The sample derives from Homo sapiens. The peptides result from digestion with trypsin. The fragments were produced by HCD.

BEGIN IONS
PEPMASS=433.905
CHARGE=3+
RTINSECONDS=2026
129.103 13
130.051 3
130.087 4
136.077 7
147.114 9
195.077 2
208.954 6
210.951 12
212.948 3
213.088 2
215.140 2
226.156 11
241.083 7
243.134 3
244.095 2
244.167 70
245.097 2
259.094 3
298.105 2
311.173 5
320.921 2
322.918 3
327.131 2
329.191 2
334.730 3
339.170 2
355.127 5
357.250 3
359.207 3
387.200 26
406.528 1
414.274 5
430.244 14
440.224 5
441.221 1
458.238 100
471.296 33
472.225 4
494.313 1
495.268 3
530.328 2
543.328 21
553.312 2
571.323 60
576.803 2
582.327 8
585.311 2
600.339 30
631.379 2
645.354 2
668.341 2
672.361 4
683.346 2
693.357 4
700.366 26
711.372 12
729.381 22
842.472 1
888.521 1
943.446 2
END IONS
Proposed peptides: {"RTEALEQ(+0.98)GGLPK": "firm"}
Modified residues: deamidation on Q7; Theoretical neutral mass: 1298.6830 Da; Explained intensity: 83%; Bonds covered: 9 of 11
Interpreted peaks: 129.103 = y1-H2O+, 130.087 = y1-NH3+, 147.114 = y1+, 215.140 = LE-CO internal, 226.156 = y2-H2O+, 241.083 = EQ(+0.98)-H2O internal, 243.134 = LE internal, 244.095 = Q(+0.98)GG internal, 244.167 = y2+, 259.094 = EQ(+0.98) internal, 357.250 = y3+, 359.207 = a3+, 387.200 = b3+, 414.274 = y4+, 430.244 = a4+, 440.224 = b4-H2O+, 458.238 = b4+, 471.296 = y5+, 543.328 = a5+, 553.312 = b5-H2O+, 571.323 = b5+, 600.339 = y6+, 683.346 = b6-NH3+, 700.366 = b6+, 711.372 = y7-H2O+, 729.381 = y7+, 842.472 = y8+, 943.446 = b9+